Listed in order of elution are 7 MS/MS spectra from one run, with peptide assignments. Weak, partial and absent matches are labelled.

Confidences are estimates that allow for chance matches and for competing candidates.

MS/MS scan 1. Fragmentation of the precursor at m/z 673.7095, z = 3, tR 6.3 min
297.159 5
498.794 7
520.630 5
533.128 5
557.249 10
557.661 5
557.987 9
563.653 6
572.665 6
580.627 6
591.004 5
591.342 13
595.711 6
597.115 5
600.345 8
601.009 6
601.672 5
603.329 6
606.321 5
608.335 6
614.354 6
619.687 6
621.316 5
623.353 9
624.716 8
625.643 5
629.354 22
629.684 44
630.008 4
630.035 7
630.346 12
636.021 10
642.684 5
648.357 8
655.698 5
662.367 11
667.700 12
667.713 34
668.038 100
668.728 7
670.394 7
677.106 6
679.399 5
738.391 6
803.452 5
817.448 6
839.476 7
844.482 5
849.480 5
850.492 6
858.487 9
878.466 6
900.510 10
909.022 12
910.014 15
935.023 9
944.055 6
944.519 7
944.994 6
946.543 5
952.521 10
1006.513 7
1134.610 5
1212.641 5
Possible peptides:
1. QAAALSKSKKSEKSGTITSP, probability 0.90
Modifications: none; Backbone bonds with an ion: 8 of 19; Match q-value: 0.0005; Neutral mass: 2018.107 Da; Stretches of unproven order: Q1-A4, L5-K7, S8-K9, S11-K13, S14-I17
Identified fragments: b10-NH3++ = 498.79; y12-NH3++ = 623.35; precursor-H2O+++ = 667.70; precursor-NH3+++ = 668.04; b7 = 670.39; b13++ = 679.40; y16++ = 839.48; b17-H2O++ = 849.48; b17++ = 858.49; b18-NH3++ = 900.51; b18++ = 909.02; b19++ = 952.52; y10 = 1006.51; y11 = 1134.61

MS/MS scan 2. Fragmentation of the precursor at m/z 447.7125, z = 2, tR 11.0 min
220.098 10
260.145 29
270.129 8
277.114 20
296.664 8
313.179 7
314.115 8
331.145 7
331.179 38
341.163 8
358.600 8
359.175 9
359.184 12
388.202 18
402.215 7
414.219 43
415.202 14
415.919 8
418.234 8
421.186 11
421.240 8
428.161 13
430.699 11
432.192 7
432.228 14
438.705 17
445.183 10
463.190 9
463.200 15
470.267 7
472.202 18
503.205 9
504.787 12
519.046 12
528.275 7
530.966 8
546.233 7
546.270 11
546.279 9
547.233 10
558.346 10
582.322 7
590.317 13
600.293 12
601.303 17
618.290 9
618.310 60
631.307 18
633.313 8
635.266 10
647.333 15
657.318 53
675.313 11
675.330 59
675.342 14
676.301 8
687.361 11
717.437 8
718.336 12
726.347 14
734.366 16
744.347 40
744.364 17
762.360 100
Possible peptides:
1. KMATWGSN, probability 0.99
Modifications: none; Backbone bonds with an ion: 6 of 7; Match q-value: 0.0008; Neutral mass: 893.410 Da; Stretches of unproven order: K1-M2
Identified fragments: b2 = 260.15; y3 = 277.11; b3 = 331.18; b4-H2O = 414.22; b4-NH3 = 415.20; b4 = 432.23; precursor-H2O++ = 438.71; y4-H2O = 445.18; y4 = 463.19; y5-H2O = 546.23; b5-H2O = 600.29; b5 = 618.31; a6 = 647.33; b6-H2O = 657.32; b6 = 675.33; a7 = 734.37; b7-H2O = 744.35; b7 = 762.36

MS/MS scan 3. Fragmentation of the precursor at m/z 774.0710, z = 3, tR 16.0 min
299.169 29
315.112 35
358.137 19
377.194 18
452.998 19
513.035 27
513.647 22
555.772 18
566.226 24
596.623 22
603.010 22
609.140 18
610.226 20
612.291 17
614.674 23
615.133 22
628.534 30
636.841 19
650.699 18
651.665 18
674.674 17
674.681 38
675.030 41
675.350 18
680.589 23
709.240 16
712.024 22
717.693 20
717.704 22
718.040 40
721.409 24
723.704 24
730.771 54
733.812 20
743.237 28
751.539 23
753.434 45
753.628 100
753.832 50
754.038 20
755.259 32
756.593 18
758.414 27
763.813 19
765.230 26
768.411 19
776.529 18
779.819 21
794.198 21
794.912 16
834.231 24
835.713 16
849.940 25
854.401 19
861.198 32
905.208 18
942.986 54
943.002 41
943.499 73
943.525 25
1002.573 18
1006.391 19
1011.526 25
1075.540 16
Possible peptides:
1. GIQHPDSAVSFRYKAKSWRS, probability 0.60
Neutral mass: 2319.191 Da
Identified fragments: b3 = 299.17; y17+++ = 674.68; y16++ = 942.99; y17++ = 1011.53; y18++ = 1075.54

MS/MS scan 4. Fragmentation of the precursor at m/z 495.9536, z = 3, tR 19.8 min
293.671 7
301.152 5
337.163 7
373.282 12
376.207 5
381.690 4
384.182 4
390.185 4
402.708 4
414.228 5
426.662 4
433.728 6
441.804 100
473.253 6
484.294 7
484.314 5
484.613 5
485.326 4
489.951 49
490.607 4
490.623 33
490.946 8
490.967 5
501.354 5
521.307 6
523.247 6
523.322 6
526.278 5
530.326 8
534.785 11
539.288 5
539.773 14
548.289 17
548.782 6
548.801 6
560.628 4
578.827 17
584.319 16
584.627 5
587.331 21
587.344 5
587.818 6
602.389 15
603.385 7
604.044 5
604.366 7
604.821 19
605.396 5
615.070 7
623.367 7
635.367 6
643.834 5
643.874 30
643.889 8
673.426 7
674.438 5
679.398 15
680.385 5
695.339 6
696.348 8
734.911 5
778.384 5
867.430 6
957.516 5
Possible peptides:
1. QALDRQTATQLLK, probability 0.99
Modifications: none; Backbone bonds with an ion: 7 of 12; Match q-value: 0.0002; Neutral mass: 1484.839 Da; Stretches of unproven order: D4-R5, Q6-T7, T9-Q10, L11-K13
Identified fragments: internal-QTA = 301.15; y3 = 373.28; b8-H2O++ = 433.73; y4-NH3 = 484.31; precursor-H2O+++ = 489.95; y9-NH3++ = 521.31; b10-H2O++ = 548.29; b10-NH3++ = 548.78; y10-NH3++ = 578.83; b5 = 584.32; y10++ = 587.33; y5 = 602.39; b11-H2O++ = 604.82; y11-NH3++ = 635.37; y11++ = 643.87; y6 = 673.43; y12++ = 679.40; b6-NH3 = 695.34; b8-NH3 = 867.43

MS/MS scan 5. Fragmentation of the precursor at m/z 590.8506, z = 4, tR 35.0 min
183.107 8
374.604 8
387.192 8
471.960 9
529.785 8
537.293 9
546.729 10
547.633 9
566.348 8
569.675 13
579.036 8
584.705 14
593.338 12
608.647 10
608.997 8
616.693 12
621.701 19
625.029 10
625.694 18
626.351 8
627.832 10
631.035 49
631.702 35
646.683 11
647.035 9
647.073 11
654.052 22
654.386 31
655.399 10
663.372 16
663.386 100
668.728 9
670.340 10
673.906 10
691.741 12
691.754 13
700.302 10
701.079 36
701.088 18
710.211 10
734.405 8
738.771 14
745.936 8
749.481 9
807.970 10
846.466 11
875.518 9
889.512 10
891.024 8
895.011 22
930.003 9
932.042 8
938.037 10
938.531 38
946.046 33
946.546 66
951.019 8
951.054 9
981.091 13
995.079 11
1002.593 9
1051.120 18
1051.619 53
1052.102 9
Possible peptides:
1. LSADLKFRIKQKGEYLPLLQ, probability 0.90
Modifications: none; Backbone bonds with an ion: 7 of 19; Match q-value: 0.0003; Neutral mass: 2359.373 Da; Stretches of unproven order: L1-D4, L5-E14
Identified fragments: b4 = 387.19; y5-NH3 = 566.35; b15+++ = 593.34; b16+++ = 631.04; b17+++ = 663.39; b18+++ = 701.08; b19+++ = 738.77; b14++ = 807.97; b15++ = 889.51; b16++ = 946.05; b16++ isotope = 946.55; b18++ = 1051.12

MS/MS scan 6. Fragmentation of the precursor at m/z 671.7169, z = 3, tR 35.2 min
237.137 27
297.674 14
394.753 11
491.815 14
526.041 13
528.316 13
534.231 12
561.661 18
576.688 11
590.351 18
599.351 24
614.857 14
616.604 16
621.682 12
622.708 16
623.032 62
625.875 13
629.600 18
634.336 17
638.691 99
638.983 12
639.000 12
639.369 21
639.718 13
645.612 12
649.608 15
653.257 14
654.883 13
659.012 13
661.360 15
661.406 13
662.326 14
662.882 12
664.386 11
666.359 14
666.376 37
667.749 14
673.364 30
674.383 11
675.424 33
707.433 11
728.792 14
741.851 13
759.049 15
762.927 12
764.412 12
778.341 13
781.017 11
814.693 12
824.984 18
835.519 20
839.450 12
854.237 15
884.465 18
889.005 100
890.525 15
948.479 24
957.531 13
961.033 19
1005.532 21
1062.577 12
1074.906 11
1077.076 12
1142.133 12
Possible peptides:
1. VHQVLYRALVSTKWLAE, probability 0.90
Modifications: none; Backbone bonds with an ion: 4 of 16; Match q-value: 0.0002; Neutral mass: 2012.129 Da; Stretches of unproven order: V4-V10, S11-E17
Identified fragments: b2 = 237.14; b10++ = 590.35; y16+++ = 638.69; y14++ = 824.98; y15++ = 889.01; y16++ = 957.53

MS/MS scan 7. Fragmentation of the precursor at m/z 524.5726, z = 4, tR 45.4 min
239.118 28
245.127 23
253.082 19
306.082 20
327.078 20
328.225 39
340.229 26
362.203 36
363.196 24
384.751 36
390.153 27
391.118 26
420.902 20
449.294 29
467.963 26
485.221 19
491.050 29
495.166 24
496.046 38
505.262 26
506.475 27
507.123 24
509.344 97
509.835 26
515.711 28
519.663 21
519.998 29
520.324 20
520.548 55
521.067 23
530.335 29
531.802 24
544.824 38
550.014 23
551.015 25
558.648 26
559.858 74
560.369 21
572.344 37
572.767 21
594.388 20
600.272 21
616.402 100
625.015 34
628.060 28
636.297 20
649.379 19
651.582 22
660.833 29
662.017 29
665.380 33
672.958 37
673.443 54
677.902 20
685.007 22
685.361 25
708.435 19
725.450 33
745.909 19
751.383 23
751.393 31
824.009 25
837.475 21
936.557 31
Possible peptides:
1. VNHVGPFLLTHLLLPRLR, probability 0.90
Modifications: none; Backbone bonds with an ion: 6 of 17; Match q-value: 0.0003; Neutral mass: 2094.261 Da; Stretches of unproven order: V1-N2, H3-G5, P6-F7, H11-R18
Identified fragments: internal-LLT = 328.23; y8++ = 509.34; precursor-NH3++++ = 520.32; y13+++ = 530.34; y9++ = 559.86; internal-PFLLT = 572.34; y10++ = 616.40; y16+++ = 628.06; y11++ = 672.96; b7 = 751.39

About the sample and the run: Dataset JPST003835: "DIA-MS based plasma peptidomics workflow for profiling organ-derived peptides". Derived from Mus musculus. Recorded for this sample: material: liver; extract: endogenous peptide extract. Digestion enzyme: none used. The instrument was timsTOF HT.